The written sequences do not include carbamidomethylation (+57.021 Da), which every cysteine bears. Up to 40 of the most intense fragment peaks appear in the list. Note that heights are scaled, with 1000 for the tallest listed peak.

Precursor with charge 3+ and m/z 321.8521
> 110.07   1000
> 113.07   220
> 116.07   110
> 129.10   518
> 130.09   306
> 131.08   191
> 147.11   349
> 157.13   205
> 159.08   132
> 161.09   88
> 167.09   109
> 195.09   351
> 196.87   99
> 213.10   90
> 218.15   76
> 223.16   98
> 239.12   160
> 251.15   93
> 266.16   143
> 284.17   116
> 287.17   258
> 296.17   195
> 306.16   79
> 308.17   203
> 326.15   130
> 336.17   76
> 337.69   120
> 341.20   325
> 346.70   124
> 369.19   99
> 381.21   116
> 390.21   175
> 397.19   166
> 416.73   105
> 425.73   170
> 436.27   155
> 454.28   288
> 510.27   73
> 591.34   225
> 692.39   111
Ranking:
1) IASTHIGHK	confident, 99%
Mods: none | Molecular formula: C42H70N14O12 | Calculated mass: 962.5298 Da | Cleavages seen: 8 of 8 | Protein: MICOS complex subunit MIC60 (MIC60, Q5A044) | Protein's organism: Candida albicans | Residues whose order the peaks leave open: none
Fragment ions: {"147.11": "y1", "284.17": "y2", "341.20": "y3", "454.28": "y4", "591.34": "y5", "296.17": "y5(2+)", "692.39": "y6", "346.70": "y6(2+)", "390.21": "y7(2+)", "425.73": "y8(2+)", "510.27": "b5", "129.10": "y1-18", "130.09": "y1-17", "266.16": "y2-18", "436.27": "y4-18", "337.69": "y6-18(2+)", "381.21": "y7-18(2+)", "416.73": "y8-18(2+)", "157.13": "a2", "131.08": "int. AS-28", "159.08": "int. AS", "167.09": "int. GH-28", "195.09": "int. GH", "223.16": "int. HI-28", "239.12": "int. TH", "251.15": "int. HI", "308.17": "int. HIG", "326.15": "int. STH", "397.19": "int. ASTH", "110.07": "imm(H)"}

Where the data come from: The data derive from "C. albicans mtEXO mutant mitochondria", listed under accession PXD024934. Sample from Candida albicans. The sample: material: isolated mitochondria; extract: FASP trypsin digest. Proteins were proteolysed with trypsin. Data were collected with HCD fragmentation on LTQ Orbitrap Elite.